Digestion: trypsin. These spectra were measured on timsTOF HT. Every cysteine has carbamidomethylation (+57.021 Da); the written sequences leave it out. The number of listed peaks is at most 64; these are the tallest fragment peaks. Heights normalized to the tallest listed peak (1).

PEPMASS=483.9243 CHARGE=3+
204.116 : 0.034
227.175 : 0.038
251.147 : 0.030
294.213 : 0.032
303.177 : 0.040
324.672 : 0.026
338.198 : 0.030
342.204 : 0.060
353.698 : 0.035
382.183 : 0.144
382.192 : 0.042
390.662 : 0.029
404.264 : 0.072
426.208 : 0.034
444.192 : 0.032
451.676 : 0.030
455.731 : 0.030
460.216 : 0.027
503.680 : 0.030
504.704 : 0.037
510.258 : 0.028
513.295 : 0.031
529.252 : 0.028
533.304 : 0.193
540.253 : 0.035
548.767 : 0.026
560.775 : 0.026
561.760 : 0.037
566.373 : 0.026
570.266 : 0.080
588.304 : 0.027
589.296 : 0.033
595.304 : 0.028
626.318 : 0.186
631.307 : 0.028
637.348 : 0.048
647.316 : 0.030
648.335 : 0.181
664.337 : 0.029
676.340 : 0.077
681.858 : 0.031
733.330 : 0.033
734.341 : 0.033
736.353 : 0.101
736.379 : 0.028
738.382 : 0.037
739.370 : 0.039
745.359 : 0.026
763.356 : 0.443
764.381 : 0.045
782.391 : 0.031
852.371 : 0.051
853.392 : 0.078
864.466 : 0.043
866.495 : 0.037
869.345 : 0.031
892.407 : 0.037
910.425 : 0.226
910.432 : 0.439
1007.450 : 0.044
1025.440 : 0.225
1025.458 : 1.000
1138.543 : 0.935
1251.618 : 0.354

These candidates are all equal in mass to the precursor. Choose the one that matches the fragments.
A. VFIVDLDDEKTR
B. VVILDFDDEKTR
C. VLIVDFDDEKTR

It is B, VVILDFDDEKTR. Matched b and y fragment ions: 6 for A, 11 for B and 8 for C.

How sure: 99%
Peak labels: 227.175 -> internal IL; 294.213 -> b3-H2O; 324.672 -> y5^2+; 342.204 -> internal ILD; 382.183 -> y6^2+; 404.264 -> y3; 533.304 -> y4; 560.775 -> y9-H2O^2+; 626.318 -> y10^2+; 631.307 -> y5-NH3; 648.335 -> y5; 745.359 -> y6-H2O; 763.356 -> y6; 892.407 -> y7-H2O; 910.425 -> y7; 1007.450 -> y8-H2O; 1025.458 -> y8; 1138.543 -> y9; 1251.618 -> y10